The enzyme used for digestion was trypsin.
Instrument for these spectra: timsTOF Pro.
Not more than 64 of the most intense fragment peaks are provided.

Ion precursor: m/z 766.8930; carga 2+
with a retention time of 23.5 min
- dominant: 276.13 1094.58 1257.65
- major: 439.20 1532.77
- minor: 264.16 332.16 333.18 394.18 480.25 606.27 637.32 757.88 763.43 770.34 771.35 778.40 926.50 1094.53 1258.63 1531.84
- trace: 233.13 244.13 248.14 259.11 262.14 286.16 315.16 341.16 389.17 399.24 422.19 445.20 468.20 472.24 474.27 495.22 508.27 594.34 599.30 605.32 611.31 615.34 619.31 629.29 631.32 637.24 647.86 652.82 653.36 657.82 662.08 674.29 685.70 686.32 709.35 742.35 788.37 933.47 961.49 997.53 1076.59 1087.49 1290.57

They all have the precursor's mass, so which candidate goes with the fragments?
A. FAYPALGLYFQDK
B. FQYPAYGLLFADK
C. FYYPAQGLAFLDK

(B)

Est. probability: 99%
Identified fragments:
244.13,y(2)-H2O+
248.14,a(2)+
259.11,b(2)-NH3+
262.14,y(2)+
276.13,b(2)+
315.16,y(3)-H2O+
332.16,YPA internal
333.18,y(3)+
439.20,b(3)+
480.25,y(4)+
495.22,YPAY internal
742.35,a(6)+
757.88,p-H2O++
763.43,y(7)+
770.34,b(6)+
926.50,y(8)+
997.53,y(9)+
1076.59,y(10)-H2O+
1094.58,y(10)+
1257.65,y(11)+
1532.77,p+